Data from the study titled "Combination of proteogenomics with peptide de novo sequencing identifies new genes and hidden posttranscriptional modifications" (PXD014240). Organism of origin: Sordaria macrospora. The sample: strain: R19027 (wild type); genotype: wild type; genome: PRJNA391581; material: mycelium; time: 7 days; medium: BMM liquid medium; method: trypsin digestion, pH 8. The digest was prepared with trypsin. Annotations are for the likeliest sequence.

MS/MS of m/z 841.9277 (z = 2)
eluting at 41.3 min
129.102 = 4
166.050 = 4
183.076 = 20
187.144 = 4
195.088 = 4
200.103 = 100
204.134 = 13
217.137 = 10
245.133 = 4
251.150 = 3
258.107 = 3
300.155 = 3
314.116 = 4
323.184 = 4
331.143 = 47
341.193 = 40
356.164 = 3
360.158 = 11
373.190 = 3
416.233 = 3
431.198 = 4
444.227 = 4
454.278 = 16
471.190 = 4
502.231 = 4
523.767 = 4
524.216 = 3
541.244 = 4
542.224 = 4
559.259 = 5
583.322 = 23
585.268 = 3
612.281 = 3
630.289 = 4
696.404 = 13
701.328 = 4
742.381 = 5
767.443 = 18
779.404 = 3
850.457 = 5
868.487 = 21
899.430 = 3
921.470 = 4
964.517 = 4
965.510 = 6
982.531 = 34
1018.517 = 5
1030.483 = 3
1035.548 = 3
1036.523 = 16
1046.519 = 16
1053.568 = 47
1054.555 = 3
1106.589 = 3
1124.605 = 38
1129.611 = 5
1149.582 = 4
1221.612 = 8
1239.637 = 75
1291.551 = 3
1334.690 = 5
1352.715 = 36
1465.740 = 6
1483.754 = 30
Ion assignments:
y1-18: 129.102
b2-17: 183.076
internal HG: 195.088
b2: 200.103
y2: 204.134
internal ML-28: 217.137
internal ML: 245.133
internal IH: 251.150
internal DAA: 258.107
internal LDA: 300.155
b3-17: 314.116
y3-18: 323.184
b3: 331.143
y3: 341.193
internal MLD: 360.158
internal QML: 373.190
a4: 416.233
internal MLDA: 431.198
b4: 444.227
y4: 454.278
b5-18: 541.244
b5-17: 542.224
b5: 559.259
y5: 583.322
b6-18: 612.281
b6: 630.289
y6: 696.404
b7: 701.328
y14^2+: 742.381
y7: 767.443
y8: 868.487
y9-18: 964.517
y9-17: 965.510
y9: 982.531
y10-18: 1035.548
y10: 1053.568
y11-18: 1106.589
y11: 1124.605
y12-18: 1221.612
y12: 1239.637
y13: 1352.715
y14-18: 1465.740
y14: 1483.754
Match: AQMLDAANTAIEIHGK (0.99)
Modified residues: none; Chemical formula: C71H119N21O24S; Monoisotopic mass: 1681.8458 Da; Mass error: -2.9 ppm; Share of listed intensity explained: 87%; Bond coverage: 13 of 15; From protein: eIF-2-alpha kinase activator GCN1 (SMACR_07644, A0A8S8ZWV6); Organism: Sordaria macrospora; Observed mass: 1681.841 Da